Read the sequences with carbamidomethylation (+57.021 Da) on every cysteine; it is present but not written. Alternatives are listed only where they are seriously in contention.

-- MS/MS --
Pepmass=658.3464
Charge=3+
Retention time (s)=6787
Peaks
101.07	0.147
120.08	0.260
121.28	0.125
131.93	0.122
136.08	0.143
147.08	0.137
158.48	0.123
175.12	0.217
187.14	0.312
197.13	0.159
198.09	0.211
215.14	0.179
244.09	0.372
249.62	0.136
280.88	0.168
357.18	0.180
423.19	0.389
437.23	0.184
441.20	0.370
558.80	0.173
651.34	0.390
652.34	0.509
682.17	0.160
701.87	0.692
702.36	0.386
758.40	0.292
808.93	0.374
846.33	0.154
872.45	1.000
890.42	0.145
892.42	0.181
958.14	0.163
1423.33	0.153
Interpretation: QDITITGASTLPKDEVER 90%
Modified residues: none | Molecular formula: C83H141N23O32 | Cleavages seen: 7 of 17 | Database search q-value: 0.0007 | Neutral mass: 1972.017 Da | Order not shown by the fragments: Q1-D2, G7-L11, P12-E17
What each peak is: 175.12 (y1); 872.45 (y7); 651.34 (y12++); 701.87 (y13++); 758.40 (y14++); 808.93 (y15++); 244.09 (b2); 357.18 (b3); 441.20 (b4-NH3); 101.07 (a1); 652.34 (prec-H2O+++); 187.14 (int. IT-CO); 197.13 (int. IT-H2O); 215.14 (int. IT)

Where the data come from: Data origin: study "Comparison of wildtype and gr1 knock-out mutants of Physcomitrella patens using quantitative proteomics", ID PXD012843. Sample from Physcomitrium patens. The peptides come from proteins digested with trypsin. Spectra were acquired by HCD fragmentation; the instrument was Q Exactive.